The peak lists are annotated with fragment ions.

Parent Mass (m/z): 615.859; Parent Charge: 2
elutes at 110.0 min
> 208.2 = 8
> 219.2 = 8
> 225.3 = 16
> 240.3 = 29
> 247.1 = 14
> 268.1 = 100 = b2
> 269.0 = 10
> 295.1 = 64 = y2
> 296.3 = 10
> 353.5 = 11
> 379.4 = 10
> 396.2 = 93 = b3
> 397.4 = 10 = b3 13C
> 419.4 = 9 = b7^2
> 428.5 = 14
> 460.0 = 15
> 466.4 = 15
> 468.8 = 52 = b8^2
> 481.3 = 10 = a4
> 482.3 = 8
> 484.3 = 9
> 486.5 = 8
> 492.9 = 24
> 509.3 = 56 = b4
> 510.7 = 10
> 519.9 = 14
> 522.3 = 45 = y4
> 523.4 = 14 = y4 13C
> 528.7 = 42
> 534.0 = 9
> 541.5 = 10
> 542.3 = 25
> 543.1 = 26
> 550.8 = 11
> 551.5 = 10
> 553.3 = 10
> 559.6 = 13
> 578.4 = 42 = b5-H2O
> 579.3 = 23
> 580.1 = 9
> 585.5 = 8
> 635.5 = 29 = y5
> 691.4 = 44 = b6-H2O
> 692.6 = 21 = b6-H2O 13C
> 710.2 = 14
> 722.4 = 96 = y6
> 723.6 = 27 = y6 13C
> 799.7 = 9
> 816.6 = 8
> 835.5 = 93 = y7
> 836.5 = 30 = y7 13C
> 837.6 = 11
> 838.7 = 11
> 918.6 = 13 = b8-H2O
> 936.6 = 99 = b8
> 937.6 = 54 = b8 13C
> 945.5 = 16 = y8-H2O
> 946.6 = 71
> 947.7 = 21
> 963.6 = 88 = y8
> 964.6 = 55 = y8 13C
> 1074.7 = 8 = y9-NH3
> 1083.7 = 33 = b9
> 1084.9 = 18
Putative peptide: [+26.0157]-IQQLSLKVFE
Confidence: moderate
Alternatives: n/a

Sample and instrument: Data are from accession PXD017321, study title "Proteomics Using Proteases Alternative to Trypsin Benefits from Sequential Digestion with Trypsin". Source organism: Schizosaccharomyces pombe OY26. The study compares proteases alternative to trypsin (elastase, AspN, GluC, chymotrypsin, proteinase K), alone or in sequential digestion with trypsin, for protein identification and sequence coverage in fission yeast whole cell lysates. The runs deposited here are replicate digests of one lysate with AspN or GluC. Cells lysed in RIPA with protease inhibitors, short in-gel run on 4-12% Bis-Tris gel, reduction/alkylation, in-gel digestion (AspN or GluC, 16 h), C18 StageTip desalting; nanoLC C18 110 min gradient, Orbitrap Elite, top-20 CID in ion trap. The sample: strain: oy26; material: whole cell lysate; extract: in-gel digest with GluC. The sample was digested using Glu-C. Instrument: LTQ Orbitrap Elite, CID. Expect fragment mass errors of up to 0.5 m/z.